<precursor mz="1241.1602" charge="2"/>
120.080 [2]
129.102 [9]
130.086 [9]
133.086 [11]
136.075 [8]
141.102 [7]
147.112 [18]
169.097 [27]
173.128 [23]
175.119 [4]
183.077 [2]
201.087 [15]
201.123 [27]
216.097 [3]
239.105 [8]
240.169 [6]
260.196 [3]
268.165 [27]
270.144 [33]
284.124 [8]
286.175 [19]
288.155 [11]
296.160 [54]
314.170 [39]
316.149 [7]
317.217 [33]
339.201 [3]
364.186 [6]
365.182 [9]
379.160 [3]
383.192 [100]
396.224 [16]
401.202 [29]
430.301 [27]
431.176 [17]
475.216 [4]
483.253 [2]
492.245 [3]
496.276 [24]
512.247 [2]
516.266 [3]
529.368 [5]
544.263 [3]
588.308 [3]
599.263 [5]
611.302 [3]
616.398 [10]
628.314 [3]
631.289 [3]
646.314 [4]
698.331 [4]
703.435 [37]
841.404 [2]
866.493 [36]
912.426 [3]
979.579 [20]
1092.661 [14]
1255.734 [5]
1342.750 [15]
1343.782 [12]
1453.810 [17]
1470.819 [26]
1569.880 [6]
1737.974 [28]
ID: [+42.0106]-ASISLDDPAVQSYLLYSSVLGLK
Estimated probability: 0.99
Lower-ranked matches: none close
Molecular formula: C113H181N25O37; Theoretical neutral mass: 2480.3050 Da; Cleavages seen: 18 of 22; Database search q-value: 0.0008; Precursor neutral mass: 2480.306 Da; Residues whose order the peaks leave open: A1-S2, L5-D7, P8-A9
Fragment matches: 129.102 y1-H2O+; 130.086 y1-NH3+; 136.075 imm. Y; 141.102 internal PA-CO; 147.112 y1+; 169.097 internal PA; 173.128 internal SI-CO; 183.077 b2-H2O+; 201.087 b2+; 201.123 internal SI; 216.097 internal QS; 260.196 y2+; 268.165 internal PAV; 270.144 internal SIS-H2O; 284.124 internal DPA; 286.175 a3+; 288.155 internal SIS; 296.160 b3-H2O+; 314.170 b3+; 316.149 internal SLD; 317.217 y3+; 364.186 internal SYL; 379.160 internal QSY; 383.192 b4-H2O+; 396.224 internal PAVQ; 401.202 b4+; 430.301 y4+; 431.176 internal SLDD; 483.253 internal PAVQS; 492.245 internal QSYL; 496.276 b5-H2O+; 529.368 y5+; 611.302 b6-H2O+; 616.398 y6+; 646.314 internal PAVQSY; 703.435 y7+; 866.493 y8+; 912.426 b9+; 979.579 y9+; 1092.661 y10+; 1255.734 y11+; 1342.750 y12+; 1470.819 y13+; 1569.880 y14+; 1737.974 y16+

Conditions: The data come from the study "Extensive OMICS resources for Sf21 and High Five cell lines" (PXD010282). The study's record names Spodoptera frugiperda and Trichoplusia ni. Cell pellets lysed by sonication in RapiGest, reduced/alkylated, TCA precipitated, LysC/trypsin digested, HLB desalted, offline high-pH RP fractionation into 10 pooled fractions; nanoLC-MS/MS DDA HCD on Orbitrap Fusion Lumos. Experimental condition: strain: Sf21; material: cells; extract: tryptic peptides, high pH reversed-phase prefractionated; method: MaxQuant Andromeda peak list, HCD FTMS. The digestion used trypsin. Fragment peaks have been charge-reduced to 1+ wherever their charge could be determined.